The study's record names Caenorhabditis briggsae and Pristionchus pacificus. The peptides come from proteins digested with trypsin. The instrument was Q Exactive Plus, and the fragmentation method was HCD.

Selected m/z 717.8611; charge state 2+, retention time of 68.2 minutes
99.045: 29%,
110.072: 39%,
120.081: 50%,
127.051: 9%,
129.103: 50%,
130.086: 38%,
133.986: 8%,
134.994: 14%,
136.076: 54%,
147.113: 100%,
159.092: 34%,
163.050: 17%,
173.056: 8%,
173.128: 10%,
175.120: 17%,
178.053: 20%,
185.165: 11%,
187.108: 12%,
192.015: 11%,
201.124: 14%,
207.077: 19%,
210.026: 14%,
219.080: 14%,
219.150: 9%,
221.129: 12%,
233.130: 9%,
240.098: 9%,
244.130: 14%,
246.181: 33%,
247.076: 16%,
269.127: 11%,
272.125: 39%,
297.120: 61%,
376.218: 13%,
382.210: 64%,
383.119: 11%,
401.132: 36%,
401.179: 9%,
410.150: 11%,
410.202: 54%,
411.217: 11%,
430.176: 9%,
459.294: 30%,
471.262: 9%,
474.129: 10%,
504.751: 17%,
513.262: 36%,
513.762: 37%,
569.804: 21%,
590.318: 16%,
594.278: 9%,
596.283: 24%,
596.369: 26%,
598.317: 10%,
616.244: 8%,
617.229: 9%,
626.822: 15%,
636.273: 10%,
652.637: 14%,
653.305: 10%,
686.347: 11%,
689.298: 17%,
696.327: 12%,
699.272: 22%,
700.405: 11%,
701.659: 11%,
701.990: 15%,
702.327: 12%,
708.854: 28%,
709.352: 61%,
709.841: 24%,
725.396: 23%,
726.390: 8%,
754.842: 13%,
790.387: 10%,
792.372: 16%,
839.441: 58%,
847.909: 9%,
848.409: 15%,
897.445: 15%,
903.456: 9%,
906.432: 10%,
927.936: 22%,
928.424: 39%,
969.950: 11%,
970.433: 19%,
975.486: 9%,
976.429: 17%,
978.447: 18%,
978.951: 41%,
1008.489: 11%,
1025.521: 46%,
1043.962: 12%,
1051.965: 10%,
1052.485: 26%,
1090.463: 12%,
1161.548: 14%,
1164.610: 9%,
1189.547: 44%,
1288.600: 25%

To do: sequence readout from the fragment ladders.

From precursor m/z 717.8611 and charge 2+, the neutral mass comes to 1433.708 Da.

From the C-terminus, the y series, with water plus one proton (19.018) as its origin:
y1 147.113: +128.095 = K
y2 246.181: +99.068 = V
y 459.294: +213.113 = tentatively G + R, or N + V, order unknown
y 725.396: +266.102 = tentatively E + H, order unknown
y 839.441: +114.045 = N
y 1025.521: +186.080 = W
Going from the last y ion to the whole peptide (MH+): 409.19 = a gap, not read here

Here is the b series, read from the N-terminus and starting from a proton (1.007):
b 240.098: +239.091 = a gap, not read here
b 297.120: +57.022 = G
b 410.202: +113.082 = L/I
b 596.283: +186.081 = W
b 976.429: +380.146 = a gap, not read here
b 1090.463: +114.034 = a mass that would fit N, or G + G
b 1189.547: +99.084 = V
b 1288.600: +99.053 = V
Beyond the last b ion, up to the whole peptide (MH+, less water): 128.10 = K

That gives [239.091]GLWN[266.102][114.034]VVK; these steps do not settle the rest. Any L could be I.

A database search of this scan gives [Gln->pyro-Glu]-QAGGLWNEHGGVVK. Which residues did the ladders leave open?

- [Gln->pyro-Glu]-QAG: calculated 239.091, observed 239.091
- EH: calculated 266.102, observed 266.102
- GG: calculated 114.043, observed 114.034
Total: 1433.705 Da calculated, 1433.708 Da from the precursor.

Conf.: 0.99
Identified fragments: y1 at 147.11, y2 at 246.18, y5 at 459.29, y7 at 725.40, y8 at 839.44, y9 at 1025.52, y9++ at 513.26, y10++ at 569.80, y11++ at 598.32, y12++ at 626.82, b3 at 240.10, b4 at 297.12, b5 at 410.20, b6 at 596.28, b9 at 976.43, b11 at 1090.46, b12 at 1189.55, b13 at 1288.60, y1-H2O at 129.10, y1-NH3 at 130.09, y8-H2O++ at 411.22, y9-NH3 at 1008.49, y9-NH3++ at 504.75, a4 at 269.13, a5 at 382.21, a12 at 1161.55, prec-H2O++ at 708.85, prec-NH3++ at 709.35, immonium H at 110.07, immonium W at 159.09, y9++ M+1 at 513.76